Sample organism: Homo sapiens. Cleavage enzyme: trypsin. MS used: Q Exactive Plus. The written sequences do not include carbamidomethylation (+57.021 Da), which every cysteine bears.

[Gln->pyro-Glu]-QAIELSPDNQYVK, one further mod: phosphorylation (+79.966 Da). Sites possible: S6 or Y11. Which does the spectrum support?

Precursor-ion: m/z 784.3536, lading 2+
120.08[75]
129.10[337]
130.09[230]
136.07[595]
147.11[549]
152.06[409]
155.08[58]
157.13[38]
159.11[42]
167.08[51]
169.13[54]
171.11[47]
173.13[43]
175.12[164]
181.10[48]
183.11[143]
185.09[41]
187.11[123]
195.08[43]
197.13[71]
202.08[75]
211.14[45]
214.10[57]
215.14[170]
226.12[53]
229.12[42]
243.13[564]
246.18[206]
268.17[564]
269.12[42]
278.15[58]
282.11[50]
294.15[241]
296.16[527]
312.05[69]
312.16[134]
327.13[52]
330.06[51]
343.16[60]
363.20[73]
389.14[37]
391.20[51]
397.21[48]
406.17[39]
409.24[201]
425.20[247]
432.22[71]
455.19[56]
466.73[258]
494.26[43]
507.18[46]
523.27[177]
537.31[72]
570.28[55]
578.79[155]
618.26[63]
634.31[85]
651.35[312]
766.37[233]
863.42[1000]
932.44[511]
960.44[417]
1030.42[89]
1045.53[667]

Assigned site S6: [Gln->pyro-Glu]-QAIELS[Phospho]PDNQYVK. Take y(5) at 651.35, y(6) at 766.37 and y(7) at 863.42: this evidence fits S6 and not Y11.

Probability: 99%
What each peak is:
129.10 y(1)-H2O
130.09 y(1)-NH3
147.11 y(1)
155.08 a(2)
215.14 IE-CO internal
243.13 IE internal
246.18 y(2)
268.17 a(3)
278.15 b(3)-H2O
296.16 b(3)
327.13 PDN internal
391.20 QYV internal
397.21 a(4)
406.17 NQY internal
409.24 y(3)
425.20 b(4)
432.22 y(7)^2
455.19 PDNQ internal
466.73 y(8)-H3PO4^2
507.18 ELS[Phospho]P internal
523.27 y(9)-H3PO4^2
537.31 y(4)
618.26 PDNQY internal
634.31 y(5)-NH3
651.35 y(5)
766.37 y(6)
863.42 y(7)
932.44 y(8)-H3PO4
1030.42 y(8)
1045.53 y(9)-H3PO4